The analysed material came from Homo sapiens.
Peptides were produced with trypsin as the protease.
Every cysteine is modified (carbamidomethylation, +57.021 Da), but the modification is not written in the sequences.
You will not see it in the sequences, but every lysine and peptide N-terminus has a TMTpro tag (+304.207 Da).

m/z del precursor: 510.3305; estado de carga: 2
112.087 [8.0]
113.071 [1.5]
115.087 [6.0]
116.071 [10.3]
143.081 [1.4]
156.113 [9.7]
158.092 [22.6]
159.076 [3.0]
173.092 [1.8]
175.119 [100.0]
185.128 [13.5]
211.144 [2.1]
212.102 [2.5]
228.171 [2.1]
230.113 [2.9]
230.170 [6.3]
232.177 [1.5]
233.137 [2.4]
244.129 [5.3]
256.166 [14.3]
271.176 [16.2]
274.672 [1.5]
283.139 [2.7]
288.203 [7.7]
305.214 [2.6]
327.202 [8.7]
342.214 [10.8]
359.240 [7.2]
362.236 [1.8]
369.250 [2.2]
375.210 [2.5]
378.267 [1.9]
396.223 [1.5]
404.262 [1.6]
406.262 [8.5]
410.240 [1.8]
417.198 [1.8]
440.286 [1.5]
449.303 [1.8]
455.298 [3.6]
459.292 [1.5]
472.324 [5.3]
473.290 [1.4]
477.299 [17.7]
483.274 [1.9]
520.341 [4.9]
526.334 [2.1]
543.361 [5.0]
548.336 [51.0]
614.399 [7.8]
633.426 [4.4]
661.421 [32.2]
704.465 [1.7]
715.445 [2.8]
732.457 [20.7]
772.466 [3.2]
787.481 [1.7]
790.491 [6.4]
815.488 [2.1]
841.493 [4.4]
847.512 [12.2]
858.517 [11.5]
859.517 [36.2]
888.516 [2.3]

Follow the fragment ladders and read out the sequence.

Converting the precursor at m/z 510.3305 (2+) to neutral mass gives 1018.646 Da.

We read the y series from the C-terminus, starting from water plus a proton (19.018):
y1 175.119: +156.101 = R
y2 288.203: +113.084 = L/I
y3 359.240: +71.037 = A
y4 472.324: +113.084 = L/I
y5 543.361: +71.037 = A
y6 614.399: +71.038 = A
Last y -> MH+ (whole peptide): 405.25 = T with the terminal +304.21

The b series is read from the N-terminus and starts from a proton (1.007):
b1 406.262: +405.255 = T with the terminal +304.21
b2 477.299: +71.037 = A
b3 548.336: +71.037 = A
b4 661.421: +113.085 = L/I
b5 732.457: +71.036 = A
Last b -> MH+ - H2O (whole peptide): 269.19 = possibly L/I + R (order not shown)

The peptide matched here is TAALALR; its mass is calculated as 1018.646 Da. The masses do not tell L from I, so that choice is not read from the ladders.

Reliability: very high, 99%
Peaks accounted for: 112.087 -> imm R-NH3, 115.087 -> int(AA-CO), 143.081 -> int(AA), 158.092 -> y1-NH3, 175.119 -> y1, 185.128 -> int(AL), 256.166 -> int(AAL), 271.176 -> y2-NH3, 288.203 -> y2, 305.214 -> whole tag, 327.202 -> int(AALA), 342.214 -> y3-NH3, 359.240 -> y3, 369.250 -> int(ALAL), 378.267 -> a1, 406.262 -> b1, 449.303 -> a2, 455.298 -> y4-NH3, 459.292 -> b2-H2O, 472.324 -> y4, 477.299 -> b2, 520.341 -> a3, 526.334 -> y5-NH3, 543.361 -> y5, 548.336 -> b3, 614.399 -> y6, 633.426 -> a4, 661.421 -> b4, 704.465 -> a5, 732.457 -> b5